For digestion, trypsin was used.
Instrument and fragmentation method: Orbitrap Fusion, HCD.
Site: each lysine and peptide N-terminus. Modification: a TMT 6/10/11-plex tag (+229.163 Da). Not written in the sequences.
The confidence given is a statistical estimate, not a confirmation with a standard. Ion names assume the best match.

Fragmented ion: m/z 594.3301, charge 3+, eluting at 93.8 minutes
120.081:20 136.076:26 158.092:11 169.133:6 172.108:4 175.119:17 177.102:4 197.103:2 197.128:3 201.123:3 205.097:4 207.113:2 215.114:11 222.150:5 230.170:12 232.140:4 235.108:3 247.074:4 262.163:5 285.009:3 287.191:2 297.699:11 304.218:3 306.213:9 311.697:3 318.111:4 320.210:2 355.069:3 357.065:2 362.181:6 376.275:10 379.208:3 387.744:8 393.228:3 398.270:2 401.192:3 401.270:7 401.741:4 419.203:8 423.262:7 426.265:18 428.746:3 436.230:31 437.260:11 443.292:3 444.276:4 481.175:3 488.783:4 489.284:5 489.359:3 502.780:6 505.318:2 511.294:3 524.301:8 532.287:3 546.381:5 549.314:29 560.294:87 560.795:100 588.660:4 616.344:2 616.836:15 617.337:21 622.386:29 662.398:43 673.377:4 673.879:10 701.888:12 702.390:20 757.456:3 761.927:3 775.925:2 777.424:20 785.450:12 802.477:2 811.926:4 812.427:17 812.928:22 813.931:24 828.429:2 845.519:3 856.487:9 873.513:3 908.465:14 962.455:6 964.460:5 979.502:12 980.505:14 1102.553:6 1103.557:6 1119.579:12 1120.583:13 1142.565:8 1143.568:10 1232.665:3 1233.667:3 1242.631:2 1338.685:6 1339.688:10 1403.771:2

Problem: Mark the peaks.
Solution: 175.119 y1, 232.140 y2, 379.208 y3, 436.230 y4, 549.314 y5, 662.398 y6, 777.424 y7, 908.465 y8, 979.502 y9, 1142.565 y10, 1338.685 y12, 287.191 b1, 443.292 b2, 222.150 b2++, 320.210 b4++, 802.477 b5, 401.741 b5++, 873.513 b6, 437.260 b6++, 502.780 b7++, 1119.579 b8, 560.294 b8++, 1232.665 b9, 616.836 b9++, 673.377 b10++, 701.888 b11++, 158.092 y1-NH3, 215.114 y2-NH3, 362.181 y3-NH3, 419.203 y4-NH3, 532.287 y5-NH3, 426.265 b2-NH3, 262.163 b3-NH3++, 622.386 b4-NH3, 311.697 b4-NH3++, 785.450 b5-NH3, 393.228 b5-NH3++, 856.487 b6-NH3, 428.746 b6-NH3++, 1102.553 b8-NH3, 845.519 a6, 169.133 internal-PV-CO, 177.102 internal-GF-CO, 197.128 internal-PV, 205.097 internal-GF, 207.113 internal-YA-CO, 235.108 internal-YA, 247.074 internal-MD, 318.111 internal-AMD, 481.175 internal-YAMD, 120.081 immonium F, 136.076 immonium Y, 230.170 intact tag, 560.795 b8++ isotope, 617.337 b9++ isotope, 980.505 y9 isotope, 1103.557 b8-NH3 isotope, 1120.583 b8 isotope, 1143.568 y10 isotope, 1233.667 b9 isotope

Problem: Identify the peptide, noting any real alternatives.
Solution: GRPVYAMDILGFGR [99%]